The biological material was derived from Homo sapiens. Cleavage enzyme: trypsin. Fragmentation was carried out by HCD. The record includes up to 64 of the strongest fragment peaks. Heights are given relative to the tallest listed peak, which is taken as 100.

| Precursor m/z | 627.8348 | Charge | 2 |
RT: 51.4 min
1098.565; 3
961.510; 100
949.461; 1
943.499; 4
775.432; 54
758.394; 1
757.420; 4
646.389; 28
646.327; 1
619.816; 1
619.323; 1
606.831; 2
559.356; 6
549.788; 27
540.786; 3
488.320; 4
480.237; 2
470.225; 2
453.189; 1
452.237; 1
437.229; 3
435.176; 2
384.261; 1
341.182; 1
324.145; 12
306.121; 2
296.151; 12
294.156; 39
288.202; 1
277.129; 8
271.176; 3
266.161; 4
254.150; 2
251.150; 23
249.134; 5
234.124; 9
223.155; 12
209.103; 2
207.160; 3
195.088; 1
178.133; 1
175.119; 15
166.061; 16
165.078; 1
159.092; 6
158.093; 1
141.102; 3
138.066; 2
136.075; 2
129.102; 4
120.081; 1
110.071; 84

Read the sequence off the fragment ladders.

From precursor m/z 627.8348 and charge 2+, the neutral mass comes to 1253.655 Da.

y ions in order from the C-terminus, measured from water plus a proton (19.018):
y1 175.119: +156.101 = R
y2 288.202: +113.083 = L/I
y4 488.320: +200.118 = maybe L/I + S, or T + V; order not shown
y5 559.356: +71.036 = A
y6 646.389: +87.033 = S
y7 775.432: +129.043 = E
y8 961.510: +186.078 = W
y9 1098.565: +137.055 = H
The last y ion falls 156.10 short of MH+, which corresponds to maybe R, or G + V; order not shown

b-ion series, N-terminus onward, starting at 1.007 (a proton):
b2 294.156: +293.149 = maybe H + R; order not shown
b3 480.237: +186.081 = W

Result: [156.10 Da]HWESA[200.118 Da]LR, incomplete where a mass is shown. Mass does not tell L from I, so L stands for either.

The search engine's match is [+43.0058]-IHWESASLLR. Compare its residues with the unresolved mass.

156.10: [+43.0058]-I, 156.090 by calculation
200.118: SL, 200.116 by calculation
The whole peptide comes to 1253.652 Da, against 1253.655 measured.

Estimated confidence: 99%
Peaks accounted for: 175.119 (y1 +R) | 288.202 (y2 +L) | 488.320 (y4 +SL) | 559.356 (y5 +A) | 646.389 (y6 +S) | 775.432 (y7 +E) | 961.510 (y8 +W) | 1098.565 (y9 +H) | 549.788 (y9^2+) | 294.156 (b2 +[+43.0058]-IH) | 480.237 (b3 +W) | 158.093 (y1-17) | 271.176 (y2-17) | 384.261 (y3-17) | 757.420 (y7-18) | 943.499 (y8-18) | 949.461 (b8-18) | 129.102 (a1) | 266.161 (a2) | 452.237 (a3) | 619.323 (precursor-17^2+) | 296.151 (int HW-28) | 324.145 (int HW) | 435.176 (int HWE-18) | 453.189 (int HWE) | 110.071 (immonium H) | 159.092 (immonium W)